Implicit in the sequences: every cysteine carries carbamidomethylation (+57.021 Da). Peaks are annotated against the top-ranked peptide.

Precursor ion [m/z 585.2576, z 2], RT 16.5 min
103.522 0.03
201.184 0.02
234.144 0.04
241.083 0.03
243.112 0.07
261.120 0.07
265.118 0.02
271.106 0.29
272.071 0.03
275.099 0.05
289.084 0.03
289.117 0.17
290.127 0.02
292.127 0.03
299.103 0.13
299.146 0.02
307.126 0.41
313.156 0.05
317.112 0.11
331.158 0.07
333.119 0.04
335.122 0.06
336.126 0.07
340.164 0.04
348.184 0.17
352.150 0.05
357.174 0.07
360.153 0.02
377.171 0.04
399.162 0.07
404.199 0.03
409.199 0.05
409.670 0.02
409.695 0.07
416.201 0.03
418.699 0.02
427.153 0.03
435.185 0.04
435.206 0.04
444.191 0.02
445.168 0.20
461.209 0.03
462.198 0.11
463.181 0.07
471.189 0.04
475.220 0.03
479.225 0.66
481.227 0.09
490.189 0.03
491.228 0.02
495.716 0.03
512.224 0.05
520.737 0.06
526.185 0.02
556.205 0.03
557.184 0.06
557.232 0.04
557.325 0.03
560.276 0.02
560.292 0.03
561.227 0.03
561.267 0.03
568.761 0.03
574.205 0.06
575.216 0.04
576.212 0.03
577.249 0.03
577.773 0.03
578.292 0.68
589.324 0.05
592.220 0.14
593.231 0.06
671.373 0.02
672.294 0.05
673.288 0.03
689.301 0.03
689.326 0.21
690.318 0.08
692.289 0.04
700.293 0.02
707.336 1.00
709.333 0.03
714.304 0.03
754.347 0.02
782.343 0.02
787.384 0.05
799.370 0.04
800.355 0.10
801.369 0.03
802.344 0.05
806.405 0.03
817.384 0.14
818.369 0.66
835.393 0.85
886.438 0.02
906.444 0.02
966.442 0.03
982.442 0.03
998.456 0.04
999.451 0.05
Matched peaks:
  234.144 y2
  348.184 y3
  479.225 y4
  578.292 y5
  707.336 y6
  835.393 y7
  998.456 y8
  335.122 b2
  463.181 b3
  592.220 b4
  331.158 y3-NH3
  462.198 y4-NH3
  560.276 y5-H2O
  561.267 y5-NH3
  689.326 y6-H2O
  817.384 y7-H2O
  818.369 y7-NH3
  409.199 y7-H2O(2+)
  317.112 b2-H2O
  445.168 b3-H2O
  574.205 b4-H2O
  307.126 a2
  435.185 a3
  292.127 internal YQ
  333.119 internal MNS
  357.174 internal QEV
Proposed sequence: (+42.01)-EYQEVMNSK - very likely
Modified residues: acetylation on the N-terminus | Monoisotopic mass: 1168.5070 Da | Mass error: -5.5 ppm | Explained intensity: 64% | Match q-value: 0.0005 | Order taken from the database: S8-K9

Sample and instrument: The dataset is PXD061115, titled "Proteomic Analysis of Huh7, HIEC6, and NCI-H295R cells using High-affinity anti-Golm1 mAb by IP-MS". The biological material was derived from Homo sapiens. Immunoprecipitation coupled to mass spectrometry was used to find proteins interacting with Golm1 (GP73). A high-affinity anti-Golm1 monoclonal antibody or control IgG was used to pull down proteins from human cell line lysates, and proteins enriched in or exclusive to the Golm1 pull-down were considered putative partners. Sample conditions: strain: HIEC-6; treatment: control IgG pull-down; extract: immunoprecipitation. Enzyme: trypsin. Run on Bruker Daltonics timsTOF series.